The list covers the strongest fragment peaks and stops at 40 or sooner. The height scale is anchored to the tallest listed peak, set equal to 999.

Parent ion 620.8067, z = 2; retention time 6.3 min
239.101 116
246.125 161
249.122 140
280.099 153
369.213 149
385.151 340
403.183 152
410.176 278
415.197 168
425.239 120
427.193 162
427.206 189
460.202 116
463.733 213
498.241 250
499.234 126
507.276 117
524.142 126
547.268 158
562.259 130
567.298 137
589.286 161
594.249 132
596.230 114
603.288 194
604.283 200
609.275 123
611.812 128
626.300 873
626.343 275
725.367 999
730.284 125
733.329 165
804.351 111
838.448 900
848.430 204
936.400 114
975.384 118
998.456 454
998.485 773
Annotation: 427.206 y3+ +HDR, 498.241 y4+ +A, 626.300 y5+ +Q, 725.367 y6+ +V, 838.448 y7+ +L, 998.485 y8+ +C[Carbamidomethyl], 410.176 y3-NH3+, 609.275 y5-NH3+, 385.151 b3-H2O+, 611.812 p-H2O++
Shortlist:
1. ELC[Carbamidomethyl]LVQAHDR: 99%
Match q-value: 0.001
Species: Mus musculus
Neutral mass: 1239.599 Da
Order not shown by the fragments: E1-L2, H8-R10

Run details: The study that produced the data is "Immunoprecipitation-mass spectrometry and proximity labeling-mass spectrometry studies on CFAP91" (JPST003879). Sample from Mus musculus. Recorded for this sample: method: nanoLC-MS/MS, timsTOF Pro. Digestion of the proteins employed trypsin.